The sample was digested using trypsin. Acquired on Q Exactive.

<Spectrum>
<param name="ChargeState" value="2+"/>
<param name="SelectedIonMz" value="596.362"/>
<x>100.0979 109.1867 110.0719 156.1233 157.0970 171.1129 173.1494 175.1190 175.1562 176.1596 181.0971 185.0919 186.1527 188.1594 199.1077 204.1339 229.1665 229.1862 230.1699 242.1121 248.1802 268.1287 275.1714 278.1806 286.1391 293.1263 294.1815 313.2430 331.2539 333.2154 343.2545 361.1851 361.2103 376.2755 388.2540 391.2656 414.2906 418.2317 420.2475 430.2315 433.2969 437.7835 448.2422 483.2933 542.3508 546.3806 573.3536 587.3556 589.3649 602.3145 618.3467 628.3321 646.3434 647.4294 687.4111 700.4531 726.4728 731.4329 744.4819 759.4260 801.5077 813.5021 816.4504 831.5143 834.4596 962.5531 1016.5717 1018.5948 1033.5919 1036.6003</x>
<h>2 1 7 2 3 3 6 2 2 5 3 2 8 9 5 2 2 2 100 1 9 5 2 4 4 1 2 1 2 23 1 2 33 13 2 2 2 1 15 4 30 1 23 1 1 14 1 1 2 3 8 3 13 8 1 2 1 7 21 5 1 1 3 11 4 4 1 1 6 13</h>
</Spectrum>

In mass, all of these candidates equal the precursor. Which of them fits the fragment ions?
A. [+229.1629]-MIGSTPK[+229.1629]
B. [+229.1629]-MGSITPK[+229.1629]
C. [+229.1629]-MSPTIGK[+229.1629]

Best fit: C
Matched fragment ions of the b and y series: 5 for A, 6 for B and 11 for C.

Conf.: almost certain, 99%
Peak assignments: y1 = 376.2755; y2 = 433.2969; y3 = 546.3806; y4 = 647.4294; y5 = 744.4819; y6 = 831.5143; b1 = 361.2103; b2 = 448.2422; b4 = 646.3434; b5 = 759.4260; b6 = 816.4504; y5-H2O = 726.4728; y6-H2O = 813.5021; b2-H2O = 430.2315; b4-H2O = 628.3321; a1 = 333.2154; a2 = 420.2475; a4 = 618.3467; a5 = 731.4329; parent-H2O^2+ = 587.3556; internal-SP-CO = 157.0970; internal-IG = 171.1129; internal-PT-H2O = 181.0971; internal-SP = 185.0919; internal-PT = 199.1077; internal-SPT-H2O = 268.1287; internal-SPT = 286.1391; tag ion = 230.1699